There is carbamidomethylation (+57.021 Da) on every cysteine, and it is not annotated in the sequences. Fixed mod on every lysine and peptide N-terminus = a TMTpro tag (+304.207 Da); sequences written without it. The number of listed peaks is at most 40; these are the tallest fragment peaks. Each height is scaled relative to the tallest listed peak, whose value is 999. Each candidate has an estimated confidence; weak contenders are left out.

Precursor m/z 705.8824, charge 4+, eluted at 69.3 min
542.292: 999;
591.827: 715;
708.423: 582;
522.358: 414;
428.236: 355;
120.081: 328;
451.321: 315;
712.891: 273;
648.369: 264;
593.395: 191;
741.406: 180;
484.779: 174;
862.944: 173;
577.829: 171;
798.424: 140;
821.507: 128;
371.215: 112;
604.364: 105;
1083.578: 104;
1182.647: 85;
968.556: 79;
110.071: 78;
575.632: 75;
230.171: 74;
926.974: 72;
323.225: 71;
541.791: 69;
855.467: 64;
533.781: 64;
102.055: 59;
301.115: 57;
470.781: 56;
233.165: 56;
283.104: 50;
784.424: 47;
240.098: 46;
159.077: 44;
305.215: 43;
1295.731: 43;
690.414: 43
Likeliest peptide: LGEHNIDVLEGNEQFINAAK selected as M+1 (prob. 0.90)
Modifications: only the fixed ones; Molecular formula: C112[13C]14H201N29[15N]4O39; Monoisotopic mass: 2818.5111 Da; Backbone bonds with an ion: 15 of 19; Precursor neutral mass: 2819.500 Da (M+1 peak); Stretches of unproven order: L1-E3, F15-N17
Peak annotations:
- 102.055: imm. E
- 110.071: imm. H
- 120.081: imm. F
- 283.104: int EGN-18
- 301.115: int EGN
- 305.215: whole tag
- 371.215: b4^2+
- 428.236: b5^2+
- 451.321: y1
- 484.779: b6^2+
- 522.358: y2
- 533.781: b7-17^2+
- 542.292: b7^2+
- 591.827: b8^2+
- 593.395: y3
- 604.364: b3
- 648.369: b9^2+
- 690.414: y4-17
- 712.891: b10^2+
- 741.406: b11^2+
- 798.424: b12^2+
- 855.467: b5
- 862.944: b13^2+
- 926.974: b14^2+
- 968.556: b6
- 1083.578: b7
- 1182.647: b8
- 1295.731: b9

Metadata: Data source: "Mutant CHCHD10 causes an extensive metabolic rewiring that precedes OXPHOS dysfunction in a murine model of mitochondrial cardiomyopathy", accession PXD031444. Source species: Mus musculus. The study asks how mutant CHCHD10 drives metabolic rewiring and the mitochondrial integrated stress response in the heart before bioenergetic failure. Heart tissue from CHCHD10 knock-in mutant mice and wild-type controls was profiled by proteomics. Digest: trypsin. The instrument was Orbitrap Fusion Lumos, and the fragmentation method was HCD.